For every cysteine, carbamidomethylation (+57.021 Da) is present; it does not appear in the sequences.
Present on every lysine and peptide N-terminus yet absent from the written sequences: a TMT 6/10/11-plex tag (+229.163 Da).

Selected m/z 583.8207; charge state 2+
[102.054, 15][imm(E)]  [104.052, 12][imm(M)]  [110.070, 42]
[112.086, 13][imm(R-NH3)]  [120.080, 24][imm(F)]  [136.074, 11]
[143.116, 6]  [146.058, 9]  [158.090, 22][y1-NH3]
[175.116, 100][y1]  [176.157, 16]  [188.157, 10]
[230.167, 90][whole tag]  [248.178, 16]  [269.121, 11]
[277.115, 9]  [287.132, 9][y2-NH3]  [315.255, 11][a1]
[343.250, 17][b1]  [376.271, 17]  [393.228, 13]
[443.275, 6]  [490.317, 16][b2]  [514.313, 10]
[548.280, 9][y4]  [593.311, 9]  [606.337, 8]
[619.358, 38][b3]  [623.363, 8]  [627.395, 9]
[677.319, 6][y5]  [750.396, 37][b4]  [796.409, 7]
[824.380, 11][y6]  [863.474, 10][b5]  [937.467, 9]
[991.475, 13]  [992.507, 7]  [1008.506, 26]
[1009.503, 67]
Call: LFEMLER 99%
PTMs: only the fixed ones
Chemical formula: C50[13C]4H88N11[15N]O14S
Theoretical neutral mass: 1165.6368 Da
Explained intensity: 57%
Bond coverage: 6 of 6
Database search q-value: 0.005
Protein: Erg4 (A0A023PJG2)
Location: 606-612

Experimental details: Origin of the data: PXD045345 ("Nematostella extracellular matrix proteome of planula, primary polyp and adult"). The biological material was derived from Nematostella vectensis. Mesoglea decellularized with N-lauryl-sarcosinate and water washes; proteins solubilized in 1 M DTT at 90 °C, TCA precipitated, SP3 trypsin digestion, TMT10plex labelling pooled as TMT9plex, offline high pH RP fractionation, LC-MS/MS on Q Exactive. Sample conditions: material: decellularized mesoglea (extracellular matrix). Digestion was done with trypsin. Which instrument? Q Exactive.